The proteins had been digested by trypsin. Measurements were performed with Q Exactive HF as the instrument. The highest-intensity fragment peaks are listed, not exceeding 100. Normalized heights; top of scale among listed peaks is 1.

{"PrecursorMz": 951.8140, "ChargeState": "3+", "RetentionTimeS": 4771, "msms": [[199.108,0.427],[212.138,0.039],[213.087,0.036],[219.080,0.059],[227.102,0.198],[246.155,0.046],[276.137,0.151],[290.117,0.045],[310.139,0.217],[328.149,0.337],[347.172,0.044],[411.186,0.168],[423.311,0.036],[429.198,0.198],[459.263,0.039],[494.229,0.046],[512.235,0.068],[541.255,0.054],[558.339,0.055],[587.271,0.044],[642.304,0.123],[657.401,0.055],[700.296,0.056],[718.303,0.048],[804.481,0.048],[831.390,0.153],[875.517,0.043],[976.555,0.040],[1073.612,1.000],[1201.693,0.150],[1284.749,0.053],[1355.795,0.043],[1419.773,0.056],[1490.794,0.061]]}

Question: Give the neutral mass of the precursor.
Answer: 2852.420 Da, from (m/z − 1.00728) × 3.

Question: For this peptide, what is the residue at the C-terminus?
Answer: That is arginine (R).

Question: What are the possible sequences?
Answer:
1. TPETTGMIGAEQFAAM(ox)KPTAFVVNVAR (confidence 0.99)

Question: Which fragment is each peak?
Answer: 199.108 b2 | 219.080 internal-AM(ox) | 227.102 internal-PE | 246.155 y2 | 276.137 internal-M(ox)K | 290.117 internal-TGM | 310.139 b3-18 | 328.149 b3 | 347.172 internal-QFA | 411.186 b4-18 | 429.198 b4 | 459.263 y4 | 512.235 b5-18 | 558.339 y5 | 587.271 b6 | 657.401 y6 | 700.296 b7-18 | 718.303 b7 | 804.481 y7 | 831.390 b8 | 875.517 y8 | 976.555 y9 | 1073.612 y10 | 1201.693 y11 | 1419.773 y13 | 1490.794 y14

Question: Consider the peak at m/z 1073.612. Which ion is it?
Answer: Ion: y10. m/z: 1073.612. Corresponds to the last 10 residues (PTAFVVNVAR), charge 1+.